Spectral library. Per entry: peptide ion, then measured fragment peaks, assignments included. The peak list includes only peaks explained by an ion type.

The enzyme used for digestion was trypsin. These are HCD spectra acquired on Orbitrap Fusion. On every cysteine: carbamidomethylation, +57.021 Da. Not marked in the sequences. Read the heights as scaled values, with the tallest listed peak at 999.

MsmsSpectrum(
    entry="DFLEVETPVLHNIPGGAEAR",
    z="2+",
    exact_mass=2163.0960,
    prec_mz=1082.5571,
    data={175.118: (237, "y1"), 200.139: (90, "int(NI-CO)"), 215.138: (104, "int(LE-CO)"), 228.133: (87, "int(NI)"), 235.107: (272, "a2"), 243.133: (232, "int(LE)"), 246.156: (251, "y2"), 261.159: (85, "int(FL)"), 263.102: (479, "b2"), 283.140: (84, "int(PGGA)"), 342.200: (122, "int(LEV)"), 376.186: (428, "b3"), 505.229: (409, "b4"), 560.278: (102, "y6"), 604.295: (134, "b5"), 657.330: (936, "y7"), 665.860: (164, "y13^2"), 716.390: (108, "y14^2"), 834.382: (91, "b7"), 884.458: (255, "y9"), 1021.514: (423, "y10"), 1134.597: (188, "y11"), 1330.719: (999, "y13"), 1394.681: (101, "b12"), 1431.771: (283, "y14"), 1507.780: (150, "b13"), 1560.806: (255, "y15")}
)
Est. probability: 99%